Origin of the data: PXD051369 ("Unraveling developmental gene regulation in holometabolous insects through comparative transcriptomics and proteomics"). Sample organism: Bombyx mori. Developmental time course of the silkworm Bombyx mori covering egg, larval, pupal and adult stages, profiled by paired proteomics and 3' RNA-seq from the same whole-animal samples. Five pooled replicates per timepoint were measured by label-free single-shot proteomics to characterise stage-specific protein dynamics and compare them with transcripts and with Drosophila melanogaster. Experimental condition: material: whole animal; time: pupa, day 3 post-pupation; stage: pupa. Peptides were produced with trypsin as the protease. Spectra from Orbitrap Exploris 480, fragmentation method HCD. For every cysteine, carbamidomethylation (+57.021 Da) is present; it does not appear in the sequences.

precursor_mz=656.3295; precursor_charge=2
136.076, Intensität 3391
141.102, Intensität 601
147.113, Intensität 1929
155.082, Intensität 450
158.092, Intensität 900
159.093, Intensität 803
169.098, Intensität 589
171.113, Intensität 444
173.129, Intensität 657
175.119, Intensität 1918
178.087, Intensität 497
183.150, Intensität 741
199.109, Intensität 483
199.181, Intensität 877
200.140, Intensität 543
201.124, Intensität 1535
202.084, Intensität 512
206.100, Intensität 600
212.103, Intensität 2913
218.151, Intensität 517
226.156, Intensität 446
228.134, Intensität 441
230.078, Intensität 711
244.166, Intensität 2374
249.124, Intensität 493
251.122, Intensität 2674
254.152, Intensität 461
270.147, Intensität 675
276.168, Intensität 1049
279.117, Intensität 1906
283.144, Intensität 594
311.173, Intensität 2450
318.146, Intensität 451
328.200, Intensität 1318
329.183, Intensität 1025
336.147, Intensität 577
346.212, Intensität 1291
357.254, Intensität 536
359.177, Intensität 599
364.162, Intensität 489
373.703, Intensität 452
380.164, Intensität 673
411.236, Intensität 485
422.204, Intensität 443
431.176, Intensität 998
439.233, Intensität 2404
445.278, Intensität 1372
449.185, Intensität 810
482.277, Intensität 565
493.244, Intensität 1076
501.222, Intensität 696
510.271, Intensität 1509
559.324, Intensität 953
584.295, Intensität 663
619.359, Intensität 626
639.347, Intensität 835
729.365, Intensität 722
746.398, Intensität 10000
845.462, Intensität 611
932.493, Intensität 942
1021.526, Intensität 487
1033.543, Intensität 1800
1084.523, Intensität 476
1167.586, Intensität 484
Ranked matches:
  MFTSVPGVFGNR 0.99
Mods: none
Elemental formula: C59H90N16O16S
Matched intensity: 33%
Bonds covered: 5 of 11
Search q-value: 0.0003
Order not shown by the fragments: M1-F2, P6-N11
Assignments:
136.076, Intensität 3391 unassigned
141.102, Intensität 601 unassigned
147.113, Intensität 1929 unassigned
155.082, Intensität 450 unassigned
158.092, Intensität 900 y1-NH3+
159.093, Intensität 803 unassigned
169.098, Intensität 589 unassigned
171.113, Intensität 444 unassigned
173.129, Intensität 657 unassigned
175.119, Intensität 1918 y1+
178.087, Intensität 497 unassigned
183.150, Intensität 741 unassigned
199.109, Intensität 483 unassigned
199.181, Intensität 877 unassigned
200.140, Intensität 543 unassigned
201.124, Intensität 1535 unassigned
202.084, Intensität 512 unassigned
206.100, Intensität 600 unassigned
212.103, Intensität 2913 unassigned
218.151, Intensität 517 unassigned
226.156, Intensität 446 unassigned
228.134, Intensität 441 unassigned
230.078, Intensität 711 unassigned
244.166, Intensität 2374 unassigned
249.124, Intensität 493 unassigned
251.122, Intensität 2674 a2+
254.152, Intensität 461 VPG internal
270.147, Intensität 675 unassigned
276.168, Intensität 1049 unassigned
279.117, Intensität 1906 b2+
283.144, Intensität 594 unassigned
311.173, Intensität 2450 unassigned
318.146, Intensität 451 unassigned
328.200, Intensität 1318 unassigned
329.183, Intensität 1025 unassigned
336.147, Intensität 577 unassigned
346.212, Intensität 1291 unassigned
357.254, Intensität 536 unassigned
359.177, Intensität 599 unassigned
364.162, Intensität 489 unassigned
373.703, Intensität 452 y7++
380.164, Intensität 673 b3+
411.236, Intensität 485 unassigned
422.204, Intensität 443 unassigned
431.176, Intensität 998 unassigned
439.233, Intensität 2404 unassigned
445.278, Intensität 1372 unassigned
449.185, Intensität 810 b4-H2O+
482.277, Intensität 565 unassigned
493.244, Intensität 1076 unassigned
501.222, Intensität 696 unassigned
510.271, Intensität 1509 unassigned
559.324, Intensität 953 unassigned
584.295, Intensität 663 unassigned
619.359, Intensität 626 unassigned
639.347, Intensität 835 unassigned
729.365, Intensität 722 y7-NH3+
746.398, Intensität 10000 y7+
845.462, Intensität 611 y8+
932.493, Intensität 942 y9+
1021.526, Intensität 487 unassigned
1033.543, Intensität 1800 y10+
1084.523, Intensität 476 unassigned
1167.586, Intensität 484 unassigned